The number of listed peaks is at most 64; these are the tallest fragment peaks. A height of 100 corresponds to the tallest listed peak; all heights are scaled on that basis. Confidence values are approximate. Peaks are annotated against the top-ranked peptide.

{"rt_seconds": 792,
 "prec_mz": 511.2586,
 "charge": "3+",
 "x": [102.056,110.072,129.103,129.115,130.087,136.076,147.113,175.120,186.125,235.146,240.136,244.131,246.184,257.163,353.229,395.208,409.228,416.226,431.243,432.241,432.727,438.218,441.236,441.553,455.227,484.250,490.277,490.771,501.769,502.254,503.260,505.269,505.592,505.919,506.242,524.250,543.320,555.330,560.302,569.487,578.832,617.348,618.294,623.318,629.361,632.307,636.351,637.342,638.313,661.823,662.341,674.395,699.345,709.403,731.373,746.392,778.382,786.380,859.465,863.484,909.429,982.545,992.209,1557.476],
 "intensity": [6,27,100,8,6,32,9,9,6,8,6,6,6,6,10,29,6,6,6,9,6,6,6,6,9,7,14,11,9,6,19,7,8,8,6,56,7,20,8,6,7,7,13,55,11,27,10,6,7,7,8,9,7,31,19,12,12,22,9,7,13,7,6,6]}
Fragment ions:
m/z 175.120: y1+ +R
m/z 395.208: y3+ +YG
m/z 524.250: y4+ +E
m/z 623.318: y5+ +V
m/z 786.380: y6+ +Y
m/z 638.313: y10++
m/z 257.163: b2+ +KQ
m/z 503.260: b4+ +M[+15.9949]V
m/z 618.294: b5+ +D
m/z 746.392: b6+ +K
m/z 455.227: b7++ +Y
m/z 506.242: y4-H2O+
m/z 240.136: b2-NH3+
m/z 505.592: parent-NH3+++
m/z 102.056: Imm-E
m/z 129.115: Imm-R
m/z 136.076: Imm-Y
Possible identities: {"KQM[+15.9949]VDKYVEYGR": "secure, 99%"}
Elemental formula: C67H106N18O21S | Matched intensity: 36% | Bonds covered: 8 of 11 | Stretches of unproven order: K1-Q2, M3-V4, Y10-G11

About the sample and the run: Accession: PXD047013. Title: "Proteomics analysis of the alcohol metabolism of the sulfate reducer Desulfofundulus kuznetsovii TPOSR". Sample from Desulfofundulus sp. TPOSR. Experimental condition: strain: TPOSR (DSM 110707); genome: GCF_011393055.1; material: cells; treatment: lactate (20 mM) as electron donor; time: mid-exponential phase. The proteins had been digested by trypsin. Note that the data were acquired on Orbitrap Exploris 480 with HCD fragmentation.